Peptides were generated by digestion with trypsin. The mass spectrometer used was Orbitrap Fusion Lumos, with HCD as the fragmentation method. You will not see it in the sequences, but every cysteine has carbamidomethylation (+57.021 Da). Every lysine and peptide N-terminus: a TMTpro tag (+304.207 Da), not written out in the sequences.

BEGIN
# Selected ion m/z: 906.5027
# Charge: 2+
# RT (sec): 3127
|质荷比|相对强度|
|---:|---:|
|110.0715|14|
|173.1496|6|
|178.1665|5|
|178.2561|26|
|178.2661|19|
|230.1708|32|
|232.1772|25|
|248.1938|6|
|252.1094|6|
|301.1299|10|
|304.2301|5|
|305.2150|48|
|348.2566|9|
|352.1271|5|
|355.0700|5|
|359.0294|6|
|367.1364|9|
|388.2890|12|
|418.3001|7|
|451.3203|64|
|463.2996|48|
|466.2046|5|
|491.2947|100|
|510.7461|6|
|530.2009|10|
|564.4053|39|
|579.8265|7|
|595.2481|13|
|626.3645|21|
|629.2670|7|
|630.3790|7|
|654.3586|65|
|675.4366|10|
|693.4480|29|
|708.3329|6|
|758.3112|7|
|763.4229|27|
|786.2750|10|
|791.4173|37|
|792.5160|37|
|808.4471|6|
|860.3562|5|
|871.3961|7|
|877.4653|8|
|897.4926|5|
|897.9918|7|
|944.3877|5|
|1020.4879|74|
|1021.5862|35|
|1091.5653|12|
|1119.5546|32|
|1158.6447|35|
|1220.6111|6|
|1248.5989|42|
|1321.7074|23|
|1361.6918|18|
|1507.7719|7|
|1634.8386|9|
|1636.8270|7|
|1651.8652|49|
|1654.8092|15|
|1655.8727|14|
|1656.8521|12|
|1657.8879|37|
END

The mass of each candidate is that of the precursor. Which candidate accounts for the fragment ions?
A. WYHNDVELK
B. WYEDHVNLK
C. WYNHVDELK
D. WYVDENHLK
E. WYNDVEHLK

Select A (WYHNDVELK).

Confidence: 99%
Marked peaks: 110.0715 (imm H), 252.1094 (HN internal), 301.1299 (YH internal), 305.2150 (whole tag), 367.1364 (HND internal), 451.3203 (y1), 463.2996 (a1), 466.2046 (HNDV internal), 491.2947 (b1), 510.7461 (b5++), 530.2009 (YHND internal), 564.4053 (y2), 579.8265 (y7++), 626.3645 (a2), 654.3586 (b2), 675.4366 (y3-H2O), 693.4480 (y3), 763.4229 (a3), 791.4173 (b3), 792.5160 (y4), 897.4926 (prec-H2O++), 897.9918 (prec-NH3++), 1020.4879 (b5), 1021.5862 (y6), 1091.5653 (a6), 1119.5546 (b6), 1158.6447 (y7), 1220.6111 (a7), 1248.5989 (b7), 1321.7074 (y8), 1361.6918 (b8)